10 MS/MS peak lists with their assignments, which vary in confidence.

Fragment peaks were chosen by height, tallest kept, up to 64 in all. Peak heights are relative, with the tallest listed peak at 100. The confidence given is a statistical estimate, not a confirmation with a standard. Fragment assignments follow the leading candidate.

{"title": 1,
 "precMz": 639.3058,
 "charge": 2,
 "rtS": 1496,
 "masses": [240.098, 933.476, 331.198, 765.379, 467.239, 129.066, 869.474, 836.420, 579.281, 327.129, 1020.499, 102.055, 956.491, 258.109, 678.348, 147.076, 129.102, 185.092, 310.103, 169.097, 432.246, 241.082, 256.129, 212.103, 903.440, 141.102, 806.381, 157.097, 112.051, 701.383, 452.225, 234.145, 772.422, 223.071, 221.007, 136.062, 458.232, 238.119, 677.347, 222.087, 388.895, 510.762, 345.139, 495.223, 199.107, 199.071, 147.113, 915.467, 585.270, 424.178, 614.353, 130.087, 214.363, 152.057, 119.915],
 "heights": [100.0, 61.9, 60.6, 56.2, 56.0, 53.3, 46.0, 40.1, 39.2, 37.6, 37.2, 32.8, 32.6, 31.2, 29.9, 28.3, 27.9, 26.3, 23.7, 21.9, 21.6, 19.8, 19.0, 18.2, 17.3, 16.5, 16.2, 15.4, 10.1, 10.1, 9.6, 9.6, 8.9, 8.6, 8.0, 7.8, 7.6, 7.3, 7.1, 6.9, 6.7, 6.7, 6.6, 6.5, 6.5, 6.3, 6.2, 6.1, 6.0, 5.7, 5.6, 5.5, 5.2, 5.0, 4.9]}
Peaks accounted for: {"a(1)": 102.055, "y(1)-H2O": 129.102, "y(1)-NH3": 130.087, "int. PA-CO": 141.102, "y(1)": 147.113, "int. SP-CO": 157.097, "int. PA": 169.097, "int. SP": 185.092, "int. TP": 199.107, "y(2)": 234.145, "int. SPA-H2O": 238.119, "b(2)-H2O": 240.098, "b(2)-NH3": 241.082, "int. SPA": 256.129, "b(2)": 258.109, "b(3)-H2O": 327.129, "y(3)": 331.198, "b(3)": 345.139, "b(4)-H2O": 424.178, "y(4)": 432.246, "y(9)-H2O++": 458.232, "y(9)++": 467.239, "b(5)-H2O": 495.223, "y(5)": 579.281, "y(6)-CH4SO": 614.353, "y(6)": 678.348, "y(7)-CH4SO": 701.383, "y(7)": 765.379, "y(8)-CH4SO": 772.422, "y(8)": 836.420, "y(9)-CH4SO": 869.474, "y(9)-H2O": 915.467, "y(9)": 933.476, "y(10)": 1020.499}
Rank 1: EQSPASVM[+15.9949]TPSK
Confidence: firm, 99%
Other contenders: none close
Source protein: FACT complex subunit spt16 (dre4, Q8IRG6)
Measured neutral mass: 1276.597 Da
Termini: one end was not made by the enzyme

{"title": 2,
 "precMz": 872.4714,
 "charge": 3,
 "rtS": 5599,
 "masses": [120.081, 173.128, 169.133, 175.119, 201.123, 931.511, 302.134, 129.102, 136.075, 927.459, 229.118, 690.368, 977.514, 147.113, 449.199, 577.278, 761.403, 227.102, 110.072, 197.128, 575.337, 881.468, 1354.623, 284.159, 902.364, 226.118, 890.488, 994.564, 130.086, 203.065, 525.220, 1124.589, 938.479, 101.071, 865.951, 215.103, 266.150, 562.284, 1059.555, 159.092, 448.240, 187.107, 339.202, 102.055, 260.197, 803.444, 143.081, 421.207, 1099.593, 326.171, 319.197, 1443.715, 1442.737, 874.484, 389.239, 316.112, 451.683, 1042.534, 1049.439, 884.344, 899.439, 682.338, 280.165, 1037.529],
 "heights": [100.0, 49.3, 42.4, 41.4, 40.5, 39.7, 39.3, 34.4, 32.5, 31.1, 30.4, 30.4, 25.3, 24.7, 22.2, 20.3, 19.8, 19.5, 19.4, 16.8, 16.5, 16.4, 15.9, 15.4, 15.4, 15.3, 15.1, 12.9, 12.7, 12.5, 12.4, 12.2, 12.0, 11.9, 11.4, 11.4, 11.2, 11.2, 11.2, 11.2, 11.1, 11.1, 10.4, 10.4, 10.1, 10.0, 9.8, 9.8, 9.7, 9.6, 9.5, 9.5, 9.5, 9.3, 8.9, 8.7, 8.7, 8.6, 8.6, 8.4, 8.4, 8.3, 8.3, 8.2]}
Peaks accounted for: {"Q immonium": 101.071, "E immonium": 102.055, "F immonium": 120.081, "y(1)-H2O": 129.102, "y(1)-NH3": 130.086, "y(1)": 147.113, "b(2)": 203.065, "y(2)": 260.197, "b(3)": 302.134, "int. PQI": 339.202, "y(3)": 389.239, "a(4)": 421.207, "b(4)": 449.199, "b(5)": 562.284, "y(5)": 575.337, "int. PQIVED": 682.338, "y(6)": 690.368, "y(7)": 761.403, "y(8)": 874.484, "y(9)": 931.511, "y(10)-NH3": 1042.534, "y(10)": 1059.555, "b(10)": 1099.593, "b(13)": 1442.737}
Rank 1: SDVFIAKPQIVEDLQGLADSVEIK via the M+1 peak
Confidence: firm, 99%
Other contenders: none close
Measured neutral mass: 2614.392 Da (M+1 peak)

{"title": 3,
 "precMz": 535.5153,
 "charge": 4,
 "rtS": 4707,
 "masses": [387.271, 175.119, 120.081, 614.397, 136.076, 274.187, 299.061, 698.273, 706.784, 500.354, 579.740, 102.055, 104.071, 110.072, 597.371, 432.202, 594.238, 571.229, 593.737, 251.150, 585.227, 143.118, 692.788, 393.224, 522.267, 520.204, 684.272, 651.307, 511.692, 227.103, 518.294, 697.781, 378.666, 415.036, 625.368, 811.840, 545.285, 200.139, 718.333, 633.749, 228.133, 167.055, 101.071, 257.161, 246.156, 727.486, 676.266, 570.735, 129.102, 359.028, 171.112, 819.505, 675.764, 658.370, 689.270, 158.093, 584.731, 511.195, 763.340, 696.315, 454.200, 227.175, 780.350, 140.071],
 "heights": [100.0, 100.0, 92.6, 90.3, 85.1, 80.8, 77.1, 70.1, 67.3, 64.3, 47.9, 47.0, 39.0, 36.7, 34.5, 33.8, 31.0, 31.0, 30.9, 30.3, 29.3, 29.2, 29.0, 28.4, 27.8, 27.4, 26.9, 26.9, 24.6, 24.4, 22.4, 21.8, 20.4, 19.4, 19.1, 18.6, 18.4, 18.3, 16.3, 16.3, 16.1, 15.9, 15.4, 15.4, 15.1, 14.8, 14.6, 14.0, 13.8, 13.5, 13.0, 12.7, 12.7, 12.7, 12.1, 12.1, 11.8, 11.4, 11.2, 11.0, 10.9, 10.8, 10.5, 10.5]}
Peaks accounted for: {"a(1)": 101.071, "E immonium": 102.055, "F immonium": 120.081, "y(1)-NH3": 158.093, "y(1)": 175.119, "y(2)-NH3": 257.161, "y(2)": 274.187, "y(3)": 387.271, "b(4)-H2O": 454.200, "y(4)": 500.354, "y(5)-NH3": 597.371, "y(5)": 614.397, "y(6)": 727.486}
Rank 1: QTQNITEEGFPEINLLVR with a calcium ion in place of two protons (+37.947 Da) (unlocalised)
Confidence: tentative, 40%
Other contenders: none close
Measured neutral mass: 2138.032 Da

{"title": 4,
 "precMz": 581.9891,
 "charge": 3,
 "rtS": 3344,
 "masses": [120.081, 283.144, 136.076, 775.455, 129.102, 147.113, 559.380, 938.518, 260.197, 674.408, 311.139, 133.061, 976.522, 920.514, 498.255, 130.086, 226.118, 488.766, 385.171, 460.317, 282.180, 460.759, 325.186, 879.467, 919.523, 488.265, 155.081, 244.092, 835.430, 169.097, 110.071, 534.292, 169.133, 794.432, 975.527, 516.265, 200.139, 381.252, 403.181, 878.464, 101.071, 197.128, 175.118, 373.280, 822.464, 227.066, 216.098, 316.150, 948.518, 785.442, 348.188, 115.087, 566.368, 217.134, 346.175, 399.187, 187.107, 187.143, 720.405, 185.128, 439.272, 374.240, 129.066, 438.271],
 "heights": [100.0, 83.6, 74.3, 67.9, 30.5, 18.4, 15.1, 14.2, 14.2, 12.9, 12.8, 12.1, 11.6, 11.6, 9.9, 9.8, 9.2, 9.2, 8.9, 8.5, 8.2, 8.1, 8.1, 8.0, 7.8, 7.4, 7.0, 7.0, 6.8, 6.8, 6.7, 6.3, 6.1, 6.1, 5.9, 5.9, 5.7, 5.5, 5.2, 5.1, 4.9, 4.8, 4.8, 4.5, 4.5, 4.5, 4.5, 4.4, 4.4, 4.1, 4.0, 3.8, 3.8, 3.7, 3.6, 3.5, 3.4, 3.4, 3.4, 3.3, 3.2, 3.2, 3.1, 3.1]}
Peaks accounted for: {"Q immonium": 101.071, "H immonium": 110.071, "y(1)-H2O": 129.102, "y(1)-NH3": 130.086, "y(1)": 147.113, "b(2)": 169.097, "b(3)": 282.180, "b(4)": 381.252, "y(13)+++": 488.265, "y(9)++": 534.292, "y(6)": 794.432, "y(7)-NH3": 878.464}
Rank 1: PALVPQATATPWQHVK
Confidence: tentative, 55%
Other contenders: none close
Measured neutral mass: 1742.945 Da

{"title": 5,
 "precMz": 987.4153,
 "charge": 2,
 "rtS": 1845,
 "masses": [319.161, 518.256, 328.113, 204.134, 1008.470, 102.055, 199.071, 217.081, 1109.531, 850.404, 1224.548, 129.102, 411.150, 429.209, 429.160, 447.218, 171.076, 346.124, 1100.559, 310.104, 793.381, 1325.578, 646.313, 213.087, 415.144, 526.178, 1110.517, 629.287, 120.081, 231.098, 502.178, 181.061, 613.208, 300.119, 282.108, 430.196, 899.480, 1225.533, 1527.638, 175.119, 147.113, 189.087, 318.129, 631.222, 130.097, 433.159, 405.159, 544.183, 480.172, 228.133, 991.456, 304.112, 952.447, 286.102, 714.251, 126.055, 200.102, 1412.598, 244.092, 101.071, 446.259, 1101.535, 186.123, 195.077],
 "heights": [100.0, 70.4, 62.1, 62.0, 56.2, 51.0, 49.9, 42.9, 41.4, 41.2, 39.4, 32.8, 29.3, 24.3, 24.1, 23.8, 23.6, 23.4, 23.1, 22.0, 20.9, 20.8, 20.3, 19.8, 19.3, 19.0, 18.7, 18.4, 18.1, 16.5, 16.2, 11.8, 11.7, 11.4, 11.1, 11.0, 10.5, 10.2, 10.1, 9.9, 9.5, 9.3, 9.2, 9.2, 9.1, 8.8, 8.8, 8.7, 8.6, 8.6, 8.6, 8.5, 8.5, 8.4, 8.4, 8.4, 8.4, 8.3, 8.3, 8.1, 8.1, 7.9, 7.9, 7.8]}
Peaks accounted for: {"Q immonium": 101.071, "a(1)": 102.055, "F immonium": 120.081, "y(1)-H2O": 129.102, "y(1)": 147.113, "y(2)-H2O": 186.123, "a(2)": 189.087, "b(2)-H2O": 199.071, "int. QA": 200.102, "y(2)": 204.134, "int. ET-H2O": 213.087, "b(2)": 217.081, "int. ET": 231.098, "int. QN[+0.9840]": 244.092, "int. TDS-H2O": 286.102, "int. TDS": 304.112, "a(3)": 318.129, "y(3)": 319.161, "b(3)-H2O": 328.113, "b(3)": 346.124, "int. TDST": 405.159, "b(4)-H2O": 429.160, "y(4)-H2O": 429.209, "y(4)-NH3": 430.196, "int. SETD": 433.159, "y(4)": 447.218, "y(5)": 518.256, "b(5)-H2O": 544.183, "y(6)-NH3": 629.287, "b(6)-H2O": 631.222, "y(6)": 646.313, "y(7)": 793.381, "y(8)": 850.404, "y(10)-NH3": 991.456, "y(10)": 1008.470, "y(11)": 1109.531, "y(12)": 1224.548}
Rank 1: ESETDSTDTGTGFQAQN[+0.9840]GK
Confidence: firm, 99%
Other contenders: none close
Source protein: GH15225p (Ulp1, Q9VWK5)
Measured neutral mass: 1972.816 Da

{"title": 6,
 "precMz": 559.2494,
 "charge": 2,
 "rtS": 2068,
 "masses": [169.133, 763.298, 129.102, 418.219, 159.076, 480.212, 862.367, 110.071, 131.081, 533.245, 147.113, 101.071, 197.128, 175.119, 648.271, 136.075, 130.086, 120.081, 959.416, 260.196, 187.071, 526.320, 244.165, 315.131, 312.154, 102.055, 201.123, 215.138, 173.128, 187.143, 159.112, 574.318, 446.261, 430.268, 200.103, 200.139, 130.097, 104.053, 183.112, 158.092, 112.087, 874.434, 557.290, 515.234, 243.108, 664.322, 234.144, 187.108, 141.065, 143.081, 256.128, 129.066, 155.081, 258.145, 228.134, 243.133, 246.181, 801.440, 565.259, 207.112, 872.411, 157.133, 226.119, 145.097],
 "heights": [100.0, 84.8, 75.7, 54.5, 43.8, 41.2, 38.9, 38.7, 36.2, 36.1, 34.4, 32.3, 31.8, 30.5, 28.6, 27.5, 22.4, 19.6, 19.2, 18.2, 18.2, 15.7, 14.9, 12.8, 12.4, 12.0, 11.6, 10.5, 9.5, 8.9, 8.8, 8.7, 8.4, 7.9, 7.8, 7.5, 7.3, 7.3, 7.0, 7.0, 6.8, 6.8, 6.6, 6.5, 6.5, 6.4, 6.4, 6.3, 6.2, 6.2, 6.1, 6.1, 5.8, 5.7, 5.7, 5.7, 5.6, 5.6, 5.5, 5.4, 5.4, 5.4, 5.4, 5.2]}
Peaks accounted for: {"R-NH3 immonium": 112.087, "a(2)": 131.081, "b(2)-H2O": 141.065, "y(1)-NH3": 158.092, "b(2)": 159.076, "y(1)": 175.119, "a(3)": 228.134, "b(3)": 256.128, "int. PVD": 312.154, "y(3)": 418.219, "y(8)++": 480.212, "y(4)-H2O": 515.234, "y(4)": 533.245, "y(5)": 648.271, "y(6)": 763.298, "y(7)": 862.367, "y(8)": 959.416}
Rank 1: SAPVDDN[+0.9840]GWR
Confidence: firm, 99%
Other contenders: none close
Source protein: RE24907p (Saf-B, Q8IGV1)
Measured neutral mass: 1116.484 Da

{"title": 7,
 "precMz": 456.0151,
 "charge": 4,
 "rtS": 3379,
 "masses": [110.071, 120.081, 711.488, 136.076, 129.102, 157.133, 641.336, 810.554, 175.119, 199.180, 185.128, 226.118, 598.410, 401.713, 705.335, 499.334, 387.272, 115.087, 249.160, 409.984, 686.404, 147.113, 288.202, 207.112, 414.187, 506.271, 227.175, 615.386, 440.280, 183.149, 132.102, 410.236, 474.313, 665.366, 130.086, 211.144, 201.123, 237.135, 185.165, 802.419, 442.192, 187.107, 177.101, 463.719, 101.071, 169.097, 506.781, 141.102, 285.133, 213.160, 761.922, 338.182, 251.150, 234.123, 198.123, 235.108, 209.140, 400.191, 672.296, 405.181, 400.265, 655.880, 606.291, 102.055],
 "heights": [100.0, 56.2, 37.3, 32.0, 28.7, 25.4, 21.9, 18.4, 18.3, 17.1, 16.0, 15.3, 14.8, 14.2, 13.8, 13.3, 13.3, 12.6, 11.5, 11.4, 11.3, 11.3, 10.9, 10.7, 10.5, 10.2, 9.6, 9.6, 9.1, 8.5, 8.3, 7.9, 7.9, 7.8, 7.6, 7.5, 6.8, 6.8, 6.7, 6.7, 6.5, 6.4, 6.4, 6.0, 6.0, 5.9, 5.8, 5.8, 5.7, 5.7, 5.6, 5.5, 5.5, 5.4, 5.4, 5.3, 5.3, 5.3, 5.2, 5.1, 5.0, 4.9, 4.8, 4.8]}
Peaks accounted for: {"Q immonium": 101.071, "H immonium": 110.071, "F immonium": 120.081, "y(1)-H2O": 129.102, "y(1)-NH3": 130.086, "int. AP-CO": 141.102, "y(1)": 147.113, "a(2)": 157.133, "int. AP": 169.097, "b(2)": 185.128, "int. VL-CO": 185.165, "int. PQ-CO": 198.123, "int. HV-CO": 209.140, "int. VL": 213.160, "int. PQ": 226.118, "int. HV": 237.135, "int. THV": 338.182, "y(3)": 400.265, "y(14)++++": 409.984, "b(4)": 410.236, "int. PQTN[+0.9840]": 442.192, "y(8)++": 474.313, "y(4)": 499.334, "y(5)": 598.410, "y(11)++": 655.880, "y(6)": 711.488, "y(13)-NH3++": 761.922, "y(7)": 810.554}
Rank 1: IAPQTN[+0.9840]FTHVLVVRPK
Confidence: good, 90%
Other contenders: none close
Source protein: Translocon-associated protein subunit beta (SsRbeta, Q9VUZ0)
Measured neutral mass: 1820.031 Da

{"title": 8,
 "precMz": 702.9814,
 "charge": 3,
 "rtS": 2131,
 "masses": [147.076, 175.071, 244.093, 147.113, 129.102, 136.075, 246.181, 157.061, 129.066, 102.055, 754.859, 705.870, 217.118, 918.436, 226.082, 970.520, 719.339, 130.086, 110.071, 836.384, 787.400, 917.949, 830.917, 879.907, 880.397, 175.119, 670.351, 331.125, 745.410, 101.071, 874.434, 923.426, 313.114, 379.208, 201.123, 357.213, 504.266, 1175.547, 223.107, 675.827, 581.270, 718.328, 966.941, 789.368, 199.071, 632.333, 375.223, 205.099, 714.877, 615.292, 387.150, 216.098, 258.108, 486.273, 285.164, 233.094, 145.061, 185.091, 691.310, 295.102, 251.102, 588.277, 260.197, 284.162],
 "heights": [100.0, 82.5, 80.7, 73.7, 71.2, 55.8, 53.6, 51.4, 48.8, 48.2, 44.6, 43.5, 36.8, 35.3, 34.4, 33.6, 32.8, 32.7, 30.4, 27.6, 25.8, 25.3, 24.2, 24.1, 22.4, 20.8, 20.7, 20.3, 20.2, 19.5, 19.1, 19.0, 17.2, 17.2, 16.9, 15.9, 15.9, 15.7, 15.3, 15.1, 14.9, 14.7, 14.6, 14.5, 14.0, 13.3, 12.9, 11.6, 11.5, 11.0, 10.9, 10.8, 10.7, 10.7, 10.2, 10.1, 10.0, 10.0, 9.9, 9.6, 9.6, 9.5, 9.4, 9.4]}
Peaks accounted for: {"Q immonium": 101.071, "E immonium": 102.055, "y(1)-H2O": 129.102, "y(1)-NH3": 130.086, "Y immonium": 136.075, "int. SG": 145.061, "a(2)": 147.076, "y(1)": 147.113, "b(2)-H2O": 157.061, "b(2)": 175.071, "int. ASG": 216.098, "int. SY-CO": 223.107, "int. SY-H2O": 233.094, "b(3)-H2O": 244.093, "y(2)": 246.181, "int. SY": 251.102, "int. QE": 258.108, "b(4)-H2O": 331.125, "y(3)-H2O": 357.213, "y(3)": 375.223, "int. QEE": 387.150, "y(4)": 504.266, "y(5)-NH3": 615.292, "y(12)-H3PO4++": 670.351, "y(11)++": 675.827, "y(13)-H3PO4++": 705.870, "y(12)++": 719.339, "y(6)": 745.410, "y(13)++": 754.859, "y(14)-H3PO4++": 787.400, "y(15)-H3PO4++": 830.917, "y(14)++": 836.384, "y(16)-H3PO4++": 874.434, "y(15)++": 879.907, "y(17)-H3PO4++": 917.949, "y(16)++": 923.426, "y(17)++": 966.941, "y(8)": 970.520}
Rank 1: SSSSSYASGRS[+79.9663]PQLQEEVK
Confidence: good, 90%
Other contenders: SSSSSYAS[+79.9663]GRSPQLQEEVK, speculative, 10%
The fragments leave the site open.
Measured neutral mass: 2105.922 Da

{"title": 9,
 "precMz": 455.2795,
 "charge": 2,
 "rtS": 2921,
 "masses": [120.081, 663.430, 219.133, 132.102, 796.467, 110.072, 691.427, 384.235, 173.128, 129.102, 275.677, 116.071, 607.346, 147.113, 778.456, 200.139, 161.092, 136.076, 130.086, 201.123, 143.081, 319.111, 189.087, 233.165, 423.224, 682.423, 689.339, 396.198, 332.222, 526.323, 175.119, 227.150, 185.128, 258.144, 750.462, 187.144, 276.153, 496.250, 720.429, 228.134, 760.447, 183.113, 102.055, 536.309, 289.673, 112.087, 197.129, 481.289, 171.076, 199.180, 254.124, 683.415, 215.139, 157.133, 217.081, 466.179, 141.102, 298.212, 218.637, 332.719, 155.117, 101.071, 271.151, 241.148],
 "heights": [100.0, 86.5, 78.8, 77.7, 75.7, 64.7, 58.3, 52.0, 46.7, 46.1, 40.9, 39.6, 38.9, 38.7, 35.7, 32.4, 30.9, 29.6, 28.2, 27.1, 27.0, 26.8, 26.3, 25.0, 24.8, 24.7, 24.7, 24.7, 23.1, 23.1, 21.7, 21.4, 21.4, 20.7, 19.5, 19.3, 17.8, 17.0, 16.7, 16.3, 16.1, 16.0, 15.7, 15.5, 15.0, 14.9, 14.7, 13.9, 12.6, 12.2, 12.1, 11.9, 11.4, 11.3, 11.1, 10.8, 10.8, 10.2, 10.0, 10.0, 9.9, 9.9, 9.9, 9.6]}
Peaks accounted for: {"R-NH3 immonium": 112.087, "y(1)": 132.102, "a(2)": 200.139, "y(2)-H2O": 201.123, "y(2)": 219.133, "b(2)": 228.134, "b(4)++": 241.148, "b(5)++": 289.673, "y(3)": 332.222, "b(3)": 384.235, "b(4)": 481.289, "y(5)": 526.323, "a(6)": 663.430, "y(6)": 682.423, "b(6)": 691.427, "a(7)": 750.462, "b(7)-H2O": 760.447, "b(7)": 778.456, "y(7)": 796.467}
Rank 1: INRPPLSL
Confidence: firm, 99%
Other contenders: none close
Source protein: Large ribosomal subunit protein eL18 (RpL18, Q9VS34)
Measured neutral mass: 908.544 Da
Termini: one end was not made by the enzyme

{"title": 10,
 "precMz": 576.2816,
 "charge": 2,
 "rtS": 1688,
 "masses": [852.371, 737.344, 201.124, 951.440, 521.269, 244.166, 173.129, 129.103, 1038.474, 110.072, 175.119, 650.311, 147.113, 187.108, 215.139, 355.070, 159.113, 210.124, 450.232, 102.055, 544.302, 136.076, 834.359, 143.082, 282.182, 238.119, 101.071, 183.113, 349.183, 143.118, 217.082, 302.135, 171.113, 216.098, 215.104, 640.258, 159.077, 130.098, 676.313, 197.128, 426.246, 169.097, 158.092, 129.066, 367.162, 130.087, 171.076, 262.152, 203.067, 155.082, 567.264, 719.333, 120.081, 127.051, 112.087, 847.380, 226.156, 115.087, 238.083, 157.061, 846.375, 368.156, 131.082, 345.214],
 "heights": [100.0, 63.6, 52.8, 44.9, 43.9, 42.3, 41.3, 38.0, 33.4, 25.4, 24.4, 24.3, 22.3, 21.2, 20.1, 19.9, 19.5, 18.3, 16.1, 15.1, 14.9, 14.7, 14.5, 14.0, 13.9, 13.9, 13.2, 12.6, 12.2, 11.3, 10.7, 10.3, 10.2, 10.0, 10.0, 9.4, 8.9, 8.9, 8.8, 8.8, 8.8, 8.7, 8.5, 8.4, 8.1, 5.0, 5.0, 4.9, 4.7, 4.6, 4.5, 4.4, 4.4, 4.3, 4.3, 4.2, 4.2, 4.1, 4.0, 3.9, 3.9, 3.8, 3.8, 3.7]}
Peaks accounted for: {"E immonium": 102.055, "R-NH3 immonium": 112.087, "y(1)-NH3": 158.092, "int. SV-CO": 159.113, "int. SV-H2O": 169.097, "a(2)": 173.129, "y(1)": 175.119, "b(2)-H2O": 183.113, "int. SV": 187.108, "b(2)": 201.124, "int. DS": 203.067, "int. VD": 215.104, "int. SE": 217.082, "y(2)": 262.152, "b(3)-H2O": 282.182, "int. SVD": 302.135, "y(3)": 349.183, "y(4)": 450.232, "y(5)": 521.269, "y(6)": 650.311, "y(7)-H2O": 719.333, "y(7)": 737.344, "y(8)-H2O": 834.359, "y(8)": 852.371, "y(9)": 951.440, "y(10)": 1038.474}
Rank 1: LSVDSEATSSR
Confidence: firm, 99%
Other contenders: none close
Source protein: Protein ELYS homolog (Elys, Q9VWE6)
Measured neutral mass: 1150.549 Da

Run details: Species sampled: Drosophila melanogaster. The enzyme used for digestion was trypsin. For these measurements the instrument was Q Exactive and fragmentation was done by HCD.